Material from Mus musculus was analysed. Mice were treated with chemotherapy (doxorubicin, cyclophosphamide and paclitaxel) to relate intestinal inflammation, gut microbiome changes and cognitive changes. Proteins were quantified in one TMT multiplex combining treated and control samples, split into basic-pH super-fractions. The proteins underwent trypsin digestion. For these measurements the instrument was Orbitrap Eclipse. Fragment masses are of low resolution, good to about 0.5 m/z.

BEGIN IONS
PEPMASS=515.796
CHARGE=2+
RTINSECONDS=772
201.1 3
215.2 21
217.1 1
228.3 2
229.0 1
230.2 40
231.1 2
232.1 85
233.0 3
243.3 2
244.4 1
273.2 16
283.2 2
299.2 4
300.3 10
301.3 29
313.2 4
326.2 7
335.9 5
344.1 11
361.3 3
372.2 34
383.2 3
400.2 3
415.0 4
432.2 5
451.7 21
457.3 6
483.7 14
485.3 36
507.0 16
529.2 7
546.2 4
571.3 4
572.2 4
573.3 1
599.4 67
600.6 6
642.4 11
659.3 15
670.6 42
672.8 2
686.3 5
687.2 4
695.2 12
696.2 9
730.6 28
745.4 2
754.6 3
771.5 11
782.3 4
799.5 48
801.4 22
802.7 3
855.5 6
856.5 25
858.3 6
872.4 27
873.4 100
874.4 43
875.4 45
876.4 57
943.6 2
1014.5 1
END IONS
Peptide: [+229.1629]-AALNAEGR
Assignment confidence: 99%
Modified residues: a TMT 6/10/11-plex tag on the N-terminus
Chemical formula: C40[13C]4H76N13[15N]O14
Theoretical neutral mass: 1029.5770 Da
Matched intensity: 51%
Cleavages seen: 7 of 7
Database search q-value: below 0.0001
Protein: Sucrase-isomaltase, intestinal (Mgam, A0A571BF69)
Position in protein: 3501-3508
Taxon: Mus musculus
Neutral mass: 1029.577 Da
Residues whose order the peaks leave open: none
Identified fragments:
y2-NH3 215.2
y2 232.1
a1 273.2
b1 301.3
y3-NH3 or a2 344.1
y3 361.3
b2 372.2
y4 432.2
a3 457.3
b3 485.3
precursor-H2O++ 507.0
y5 546.2
b4 599.4
b4 isotope 600.6
y6-NH3 or a5 642.4
y6 659.3
b5 670.6
y7 730.6
a6 771.5
b6 799.5
b7 856.5